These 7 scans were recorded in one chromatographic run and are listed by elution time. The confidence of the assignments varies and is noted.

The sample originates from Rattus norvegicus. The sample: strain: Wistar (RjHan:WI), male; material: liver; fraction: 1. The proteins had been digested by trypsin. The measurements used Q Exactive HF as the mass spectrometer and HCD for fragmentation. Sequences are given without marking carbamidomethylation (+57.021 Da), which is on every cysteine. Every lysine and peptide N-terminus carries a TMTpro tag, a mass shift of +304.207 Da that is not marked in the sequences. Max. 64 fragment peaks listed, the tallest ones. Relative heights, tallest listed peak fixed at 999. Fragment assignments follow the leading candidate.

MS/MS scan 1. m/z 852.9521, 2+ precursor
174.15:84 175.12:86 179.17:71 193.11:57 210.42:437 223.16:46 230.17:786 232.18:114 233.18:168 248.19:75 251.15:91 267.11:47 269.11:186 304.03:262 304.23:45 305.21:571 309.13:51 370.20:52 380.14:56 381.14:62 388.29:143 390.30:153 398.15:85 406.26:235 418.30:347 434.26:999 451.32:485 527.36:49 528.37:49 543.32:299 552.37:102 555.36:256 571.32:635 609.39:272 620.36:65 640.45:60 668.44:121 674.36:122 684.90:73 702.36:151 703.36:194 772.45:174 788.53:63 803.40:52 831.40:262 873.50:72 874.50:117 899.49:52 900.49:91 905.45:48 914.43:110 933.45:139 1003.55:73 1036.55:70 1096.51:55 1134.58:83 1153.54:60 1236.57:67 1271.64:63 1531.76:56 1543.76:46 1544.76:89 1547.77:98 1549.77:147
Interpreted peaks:
* 451.32 = y1 +K
* 552.37 = y2 +T
* 609.39 = y3 +G
* 772.45 = y4 +Y
* 873.50 = y5 +T
* 434.26 = b1 +E
* 571.32 = b2 +H
* 702.36 = b3 +M
* 831.40 = b4 +E
* 914.43 = b5-18
* 406.26 = a1
* 543.32 = a2
* 674.36 = a3
* 803.40 = a4
* 380.14 = HME-18 internal
* 398.15 = HME internal
* 305.21 = tag ion
* 703.36 = b3 13C
* 874.50 = y5 13C
Call: EHMETYGTK picked at isotope +1 [99%]
PTMs: only the fixed ones

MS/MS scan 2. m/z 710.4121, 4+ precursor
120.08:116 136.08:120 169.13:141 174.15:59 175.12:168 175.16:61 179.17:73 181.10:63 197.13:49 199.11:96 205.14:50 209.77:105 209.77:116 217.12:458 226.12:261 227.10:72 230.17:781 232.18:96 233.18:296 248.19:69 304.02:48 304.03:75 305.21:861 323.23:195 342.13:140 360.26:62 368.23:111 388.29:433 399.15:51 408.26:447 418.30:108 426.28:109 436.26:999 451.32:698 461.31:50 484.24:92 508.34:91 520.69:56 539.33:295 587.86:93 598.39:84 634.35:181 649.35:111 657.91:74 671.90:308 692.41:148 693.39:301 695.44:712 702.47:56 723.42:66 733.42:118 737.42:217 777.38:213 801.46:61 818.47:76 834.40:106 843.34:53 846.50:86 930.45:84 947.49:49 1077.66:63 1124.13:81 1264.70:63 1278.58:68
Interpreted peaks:
* 451.32 = y1 +K
* 598.39 = y2 +F
* 695.44 = y3 +P
* 520.69 = y5(3+) +KK
* 801.46 = y13(3+)
* 436.26 = b1 +M
* 777.38 = b4 +PED
* 834.40 = b5 +G
* 947.49 = b6 +L
* 1278.58 = b9 +SED
* 408.26 = a1
* 342.13 = PED internal
* 399.15 = PEDG internal
* 120.08 = F immonium
* 305.21 = tag ion
Call: MPEDGLSEDKKPFK picked at isotope +1 [99%]
PTMs: only the fixed ones

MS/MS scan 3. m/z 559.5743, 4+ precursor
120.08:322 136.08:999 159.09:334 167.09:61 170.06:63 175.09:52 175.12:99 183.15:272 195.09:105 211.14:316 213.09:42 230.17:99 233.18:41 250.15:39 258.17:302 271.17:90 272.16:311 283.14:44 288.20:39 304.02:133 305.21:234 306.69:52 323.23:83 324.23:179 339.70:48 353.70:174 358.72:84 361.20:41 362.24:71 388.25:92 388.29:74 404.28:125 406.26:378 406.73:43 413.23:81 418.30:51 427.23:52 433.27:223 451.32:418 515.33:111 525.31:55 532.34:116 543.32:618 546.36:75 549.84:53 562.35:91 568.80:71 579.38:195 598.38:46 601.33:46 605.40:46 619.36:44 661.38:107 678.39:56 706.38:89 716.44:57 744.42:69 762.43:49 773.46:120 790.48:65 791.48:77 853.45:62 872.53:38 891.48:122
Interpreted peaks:
* 451.32 = y1 +K
* 579.38 = y2 +Q
* 716.44 = y3 +H
* 358.72 = y3(2+)
* 773.46 = y4 +G
* 872.53 = y5 +V
* 598.38 = y8(2+) +PLL
* 406.26 = b1 +T
* 543.32 = b2 +H
* 272.16 = b2(2+)
* 706.38 = b3 +Y
* 353.70 = b3(2+)
* 853.45 = b4 +F
* 427.23 = b4(2+)
* 568.80 = b6(2+) +WP
* 562.35 = y2-17
* 525.31 = b2-18
* 515.33 = a2
* 678.39 = a3
* 167.09 = GH-28 internal
* 183.15 = PL-28 internal
* 195.09 = GH internal
* 211.14 = PL internal
* 324.23 = PLL internal
* 120.08 = F immonium
* 136.08 = Y immonium
* 159.09 = W immonium
* 305.21 = tag ion
Call: THYFWPLLVGHQK picked at isotope +1 [99%]
PTMs: only the fixed ones

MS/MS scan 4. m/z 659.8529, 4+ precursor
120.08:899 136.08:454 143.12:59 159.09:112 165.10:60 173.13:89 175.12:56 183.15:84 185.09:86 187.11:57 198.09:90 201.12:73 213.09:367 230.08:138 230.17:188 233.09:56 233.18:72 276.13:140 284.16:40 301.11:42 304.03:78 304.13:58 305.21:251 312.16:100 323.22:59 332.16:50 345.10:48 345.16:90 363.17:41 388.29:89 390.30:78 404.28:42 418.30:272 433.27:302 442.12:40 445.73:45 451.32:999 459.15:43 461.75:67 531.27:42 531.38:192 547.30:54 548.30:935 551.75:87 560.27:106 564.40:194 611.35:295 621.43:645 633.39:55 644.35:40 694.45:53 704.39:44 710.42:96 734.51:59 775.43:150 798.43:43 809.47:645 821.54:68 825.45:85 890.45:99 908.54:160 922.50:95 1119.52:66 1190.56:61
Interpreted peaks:
* 451.32 = y1 +K
* 564.40 = y2 +L
* 621.43 = y3 +G
* 734.51 = y4 +I
* 821.54 = y5 +S
* 433.27 = b1 +Q
* 548.30 = b2 +D
* 775.43 = b4 +LN
* 890.45 = b5 +D
* 1119.52 = b7 +ND
* 1190.56 = b8 +A
* 531.27 = b2-17
* 644.35 = b3-17
* 633.39 = a3
* 173.13 = SI-28 internal
* 187.11 = SV internal
* 201.12 = SI internal
* 230.08 = ND internal
* 276.13 = FQ internal
* 301.11 = NDA internal
* 345.10 = DND internal
* 345.16 = FQS-18 internal
* 363.17 = FQS internal
* 459.15 = NDND internal
* 120.08 = F immonium
* 136.08 = Y immonium
* 305.21 = tag ion
Call: QDLNDNDAYSVFQSIGLK picked at isotope +1 [99%]
PTMs: only the fixed ones

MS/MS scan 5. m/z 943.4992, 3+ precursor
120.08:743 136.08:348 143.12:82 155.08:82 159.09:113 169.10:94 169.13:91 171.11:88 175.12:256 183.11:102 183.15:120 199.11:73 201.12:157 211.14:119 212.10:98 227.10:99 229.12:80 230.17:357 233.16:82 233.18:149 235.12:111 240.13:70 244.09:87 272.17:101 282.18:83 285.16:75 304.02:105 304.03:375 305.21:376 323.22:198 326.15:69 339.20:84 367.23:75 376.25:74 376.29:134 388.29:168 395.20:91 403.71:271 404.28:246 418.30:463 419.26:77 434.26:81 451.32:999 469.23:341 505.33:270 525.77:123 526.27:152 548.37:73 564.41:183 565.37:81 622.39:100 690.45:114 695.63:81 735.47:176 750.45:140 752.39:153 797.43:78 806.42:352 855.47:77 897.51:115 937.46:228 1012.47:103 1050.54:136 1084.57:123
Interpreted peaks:
* 175.12 = y1 +R
* 418.30 = b1 +I
* 806.42 = b4 +CNN
* 937.46 = b5 +M
* 1050.54 = b6 +L
* 855.47 = y8-64
* 1084.57 = y11-64
* 305.21 = tag ion
Call: ICNNMLLAISMIGTAEAM(ox)NLGIR picked at isotope +2 [30%]; alternatively ICNNMLLAISM(ox)IGTAEAMNLGIR picked at isotope +2 [25%]

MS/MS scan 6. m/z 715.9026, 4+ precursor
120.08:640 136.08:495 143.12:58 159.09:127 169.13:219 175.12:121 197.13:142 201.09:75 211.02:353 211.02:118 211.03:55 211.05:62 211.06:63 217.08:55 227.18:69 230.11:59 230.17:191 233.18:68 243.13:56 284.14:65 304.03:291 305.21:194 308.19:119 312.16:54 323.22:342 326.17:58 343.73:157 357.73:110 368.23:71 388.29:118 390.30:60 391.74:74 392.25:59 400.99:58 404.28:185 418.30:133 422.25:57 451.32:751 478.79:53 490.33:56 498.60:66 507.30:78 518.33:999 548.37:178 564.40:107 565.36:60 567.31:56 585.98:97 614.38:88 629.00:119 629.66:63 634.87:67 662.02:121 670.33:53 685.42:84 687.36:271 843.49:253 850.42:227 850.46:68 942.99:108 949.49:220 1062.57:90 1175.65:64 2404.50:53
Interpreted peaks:
* 175.12 = y1 +R
* 687.36 = y5
* 850.42 = y6 +Y
* 949.49 = y7 +V
* 1062.57 = y8 +I
* 1175.65 = y9 +L
* 404.28 = b1 +V
* 518.33 = b2 +N
* 843.49 = b5 +PVE
* 670.33 = y5-17
* 490.33 = a2
* 326.17 = PVE internal
* 567.31 = PVEIGA internal
* 136.08 = Y immonium
* 159.09 = W immonium
* 305.21 = tag ion
Call: VNPVEIGAESLASLLIVYPWTQR picked at isotope +1 [90%]
PTMs: only the fixed ones

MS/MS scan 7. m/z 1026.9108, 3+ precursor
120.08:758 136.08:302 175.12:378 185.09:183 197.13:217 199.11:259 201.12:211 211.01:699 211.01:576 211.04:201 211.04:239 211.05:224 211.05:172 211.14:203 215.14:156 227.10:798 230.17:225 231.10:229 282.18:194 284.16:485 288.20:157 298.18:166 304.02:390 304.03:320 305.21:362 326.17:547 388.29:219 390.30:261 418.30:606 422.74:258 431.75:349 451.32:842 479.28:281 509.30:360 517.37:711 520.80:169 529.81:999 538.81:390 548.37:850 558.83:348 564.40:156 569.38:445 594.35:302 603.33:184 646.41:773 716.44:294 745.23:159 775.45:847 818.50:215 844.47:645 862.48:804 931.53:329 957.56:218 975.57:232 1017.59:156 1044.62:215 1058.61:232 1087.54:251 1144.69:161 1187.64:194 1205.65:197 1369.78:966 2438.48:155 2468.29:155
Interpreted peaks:
* 175.12 = y1 +R
* 288.20 = y2 +L
* 569.38 = y5 +PAL
* 716.44 = y6 +F
* 931.53 = y8 +NT
* 1044.62 = y9 +L
* 1369.78 = y12 +PEV
* 418.30 = b1 +L
* 517.37 = b2 +V
* 646.41 = b3 +E
* 775.45 = b4 +E
* 862.48 = b5 +S
* 975.57 = b6 +L
* 1205.65 = b8 +TE
* 844.47 = b5-18
* 957.56 = b6-18
* 1058.61 = b7-18
* 1187.64 = b8-18
* 390.30 = a1
* 282.18 = PAL internal
* 326.17 = PEV internal
* 120.08 = F immonium
* 305.21 = tag ion
Call: LVEESLTEVSGFIPEVLNTFPALLR picked at isotope +1 [99%]
PTMs: only the fixed ones